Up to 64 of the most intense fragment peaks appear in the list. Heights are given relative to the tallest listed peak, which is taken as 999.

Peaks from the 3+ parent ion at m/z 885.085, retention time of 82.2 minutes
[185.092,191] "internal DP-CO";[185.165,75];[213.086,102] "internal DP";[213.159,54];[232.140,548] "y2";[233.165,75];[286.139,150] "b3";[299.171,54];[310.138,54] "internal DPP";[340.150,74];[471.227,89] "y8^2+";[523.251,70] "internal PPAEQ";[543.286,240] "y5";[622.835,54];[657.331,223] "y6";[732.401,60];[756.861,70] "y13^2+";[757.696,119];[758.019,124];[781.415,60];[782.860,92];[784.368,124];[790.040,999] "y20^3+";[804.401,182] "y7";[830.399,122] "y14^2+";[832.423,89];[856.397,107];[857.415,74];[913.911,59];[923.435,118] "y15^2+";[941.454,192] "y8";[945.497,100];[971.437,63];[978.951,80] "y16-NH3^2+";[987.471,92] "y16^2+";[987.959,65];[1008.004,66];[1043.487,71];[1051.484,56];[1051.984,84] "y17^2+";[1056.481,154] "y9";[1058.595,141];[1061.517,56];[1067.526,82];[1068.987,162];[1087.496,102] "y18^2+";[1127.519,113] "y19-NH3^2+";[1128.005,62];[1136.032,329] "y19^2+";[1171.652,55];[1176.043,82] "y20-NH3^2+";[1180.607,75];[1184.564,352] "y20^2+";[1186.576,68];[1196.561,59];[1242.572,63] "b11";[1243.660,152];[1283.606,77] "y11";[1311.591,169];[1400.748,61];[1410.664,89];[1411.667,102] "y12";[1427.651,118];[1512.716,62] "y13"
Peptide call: AVDPPAEQWFTQNLDHFNPVDGR
Assignment confidence: 0.99
Not ruled out: n/a
Intensity explained: 62%
From protein: Serine protease K12H4.7 (A0A7M7QNF4)
Position in protein: 41-63
Neutral mass: 2652.233 Da
Order taken from the database: A1-D3, N13-L14, P19-D21, G22-R23

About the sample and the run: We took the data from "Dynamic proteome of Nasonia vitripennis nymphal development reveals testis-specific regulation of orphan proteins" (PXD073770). Origin (species): Nasonia vitripennis. The digesting enzyme was trypsin. Spectra from Q Exactive HF.